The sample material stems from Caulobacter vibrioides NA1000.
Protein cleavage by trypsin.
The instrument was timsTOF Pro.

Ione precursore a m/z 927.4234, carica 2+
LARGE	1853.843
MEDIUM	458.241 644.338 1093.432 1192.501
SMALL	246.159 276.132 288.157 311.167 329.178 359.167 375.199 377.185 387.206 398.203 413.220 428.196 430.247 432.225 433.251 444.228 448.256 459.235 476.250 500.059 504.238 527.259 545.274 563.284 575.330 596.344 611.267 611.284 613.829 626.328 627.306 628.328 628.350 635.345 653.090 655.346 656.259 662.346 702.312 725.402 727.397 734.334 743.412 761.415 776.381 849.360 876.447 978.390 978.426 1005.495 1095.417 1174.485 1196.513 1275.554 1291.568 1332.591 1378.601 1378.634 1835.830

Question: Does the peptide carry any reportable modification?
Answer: None.

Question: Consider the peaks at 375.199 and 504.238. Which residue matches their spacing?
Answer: Subtraction gives 129.039, which matches the residue mass of glutamate (E) (129.043).

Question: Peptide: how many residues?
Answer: Length: 17 residues.

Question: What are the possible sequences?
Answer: FGATVSVVDEDTEEEAR, 99%

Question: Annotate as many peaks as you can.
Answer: 246.159 is y2+ +AR, 375.199 is y3+ +E, 504.238 is y4+ +E, 734.334 is y6+ +TE, 849.360 is y7+ +D, 978.390 is y8+ +E, 1093.432 is y9+ +D, 1192.501 is y10+ +V, 1291.568 is y11+ +V, 1378.601 is y12+ +S, 276.132 is b3+ +FGA, 377.185 is b4+ +T, 476.250 is b5+ +V, 563.284 is b6+ +S, 662.346 is b7+ +V, 761.415 is b8+ +V, 876.447 is b9+ +D, 1005.495 is b10+ +E, 1174.485 is y10-H2O+, 359.167 is b4-H2O+, 458.241 is b5-H2O+, 545.274 is b6-H2O+, 644.338 is b7-H2O+, 743.412 is b8-H2O+, 1332.591 is b13-H2O+, 448.256 is a5+, 1853.843 is precursor+, 288.157 is int TVS

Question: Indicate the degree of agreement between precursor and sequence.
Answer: From the calculated m/z, 927.4236, an error of -0.2 ppm follows.

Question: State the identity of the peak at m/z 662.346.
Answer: Peak m/z 662.346 -> b7+: the first 7 residues (FGATVSV), charge 1+.